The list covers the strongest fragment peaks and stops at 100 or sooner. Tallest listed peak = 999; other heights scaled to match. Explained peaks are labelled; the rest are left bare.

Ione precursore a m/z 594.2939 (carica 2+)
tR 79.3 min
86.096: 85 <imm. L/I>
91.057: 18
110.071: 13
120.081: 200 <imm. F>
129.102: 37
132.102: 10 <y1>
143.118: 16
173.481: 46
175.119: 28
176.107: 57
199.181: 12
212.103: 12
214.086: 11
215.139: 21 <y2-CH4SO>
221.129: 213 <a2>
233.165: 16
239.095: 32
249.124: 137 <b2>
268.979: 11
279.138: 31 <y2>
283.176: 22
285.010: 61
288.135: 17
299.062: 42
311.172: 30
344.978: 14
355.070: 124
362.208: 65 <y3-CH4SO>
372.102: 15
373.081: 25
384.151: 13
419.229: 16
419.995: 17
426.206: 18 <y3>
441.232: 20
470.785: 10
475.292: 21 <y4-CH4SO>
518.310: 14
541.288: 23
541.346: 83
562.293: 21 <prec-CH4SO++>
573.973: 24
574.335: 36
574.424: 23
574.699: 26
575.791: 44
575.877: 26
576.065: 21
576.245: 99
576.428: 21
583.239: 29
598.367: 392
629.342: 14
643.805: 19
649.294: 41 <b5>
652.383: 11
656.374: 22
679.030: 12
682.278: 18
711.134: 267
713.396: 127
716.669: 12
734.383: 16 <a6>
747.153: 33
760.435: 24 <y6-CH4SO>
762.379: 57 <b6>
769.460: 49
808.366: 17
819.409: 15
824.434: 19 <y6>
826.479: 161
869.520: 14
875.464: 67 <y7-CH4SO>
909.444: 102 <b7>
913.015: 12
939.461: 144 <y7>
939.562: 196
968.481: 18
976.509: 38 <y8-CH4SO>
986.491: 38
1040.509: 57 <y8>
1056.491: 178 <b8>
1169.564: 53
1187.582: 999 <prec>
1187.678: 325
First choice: FTDERIFM[Oxidation]L
Confidence: secure, 99%
Modifications: oxidation on M8
Molecular formula: C54H82N12O16S
Monoisotopic mass: 1186.5692 Da
Precursor mass error: +3.4 ppm
Share of listed intensity explained: 46%
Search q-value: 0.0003
Residues the ladder does not order: E4-R5

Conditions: Derived from Homo sapiens. Recorded for this sample: run type: fraction series; strain: SK-N-MC expressing HLA-A*02:01; material: cells; health: Ewing sarcoma; treatment: untreated; extract: HLA class I peptides (bb7.2 immunoprecipitation); fraction: 6. These are peptides measured without any protease digest. For these measurements the instrument was Orbitrap Fusion.